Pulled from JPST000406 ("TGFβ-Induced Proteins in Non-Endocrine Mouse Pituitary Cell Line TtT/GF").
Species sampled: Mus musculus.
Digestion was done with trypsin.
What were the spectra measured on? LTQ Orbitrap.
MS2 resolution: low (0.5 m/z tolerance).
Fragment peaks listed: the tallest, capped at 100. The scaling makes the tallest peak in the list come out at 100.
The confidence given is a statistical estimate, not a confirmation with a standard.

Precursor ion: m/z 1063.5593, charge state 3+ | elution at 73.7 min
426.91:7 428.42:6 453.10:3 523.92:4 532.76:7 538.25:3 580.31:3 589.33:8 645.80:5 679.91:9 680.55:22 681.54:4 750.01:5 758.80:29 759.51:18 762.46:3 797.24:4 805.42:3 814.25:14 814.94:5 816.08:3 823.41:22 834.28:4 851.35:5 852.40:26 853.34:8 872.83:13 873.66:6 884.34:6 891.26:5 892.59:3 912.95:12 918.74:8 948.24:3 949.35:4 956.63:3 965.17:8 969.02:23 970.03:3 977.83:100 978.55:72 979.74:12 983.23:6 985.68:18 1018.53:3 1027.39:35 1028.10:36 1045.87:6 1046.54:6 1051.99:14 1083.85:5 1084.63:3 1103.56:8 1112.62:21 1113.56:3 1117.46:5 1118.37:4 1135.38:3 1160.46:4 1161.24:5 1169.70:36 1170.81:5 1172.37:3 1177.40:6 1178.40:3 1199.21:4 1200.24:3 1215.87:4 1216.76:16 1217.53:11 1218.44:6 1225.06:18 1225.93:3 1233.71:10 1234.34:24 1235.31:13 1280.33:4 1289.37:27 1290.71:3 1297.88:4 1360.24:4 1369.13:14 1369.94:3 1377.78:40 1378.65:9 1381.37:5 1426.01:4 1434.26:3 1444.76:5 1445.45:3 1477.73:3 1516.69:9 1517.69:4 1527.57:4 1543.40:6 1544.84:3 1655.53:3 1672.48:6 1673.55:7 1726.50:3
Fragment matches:
ion	m/z
y3 +LK(+6.02)R(+6.02)	428.42
y5 +HD	680.55
y7 +GD	852.40
y10 2+ +LPD	589.33
y11 +I	1290.71
y13 +PE	1516.69
y13 2+	758.80
y15 2+ +VE	872.83
y17 2+ +PI	977.83
y18 2+ +V	1027.39
y20 2+ +GI	1112.62
y21 2+ +N	1169.70
y22 2+ +Q	1233.71
y23 2+ +Q	1297.88
y24 2+ +C(+57.02)	1377.78
y25 2+ +I	1434.26
y26 2+ +S	1477.73
y26 3+	985.68
b7	851.35
b8 +N	965.17
b10 +GI	1135.38
b13 +VPI	1444.76
y9-H2O	1046.54
y17-H2O 2+	969.02
y20-H2O 2+	1103.56
b10-H2O	1117.46
y14 2+ or a7	823.41
y22-NH3 2+ or y22-H2O 2+	1225.06
y24-NH3 2+ or y24-H2O 2+	1369.13
y5 isotope	681.54
y7 isotope	853.34
y13 isotope	1517.69
Proposed peptides: {"YASIC(+57.02)QQNGIVPIVEPEILPDGDHDLK(+6.02)R(+6.02)": "99%"}
Mods: carbamidomethylation on C5, a heavy SILAC label on K27 and a heavy SILAC label on R28; Elemental formula: C127[13C]12H222N38O45S; Monoisotopic mass: 3187.6375 Da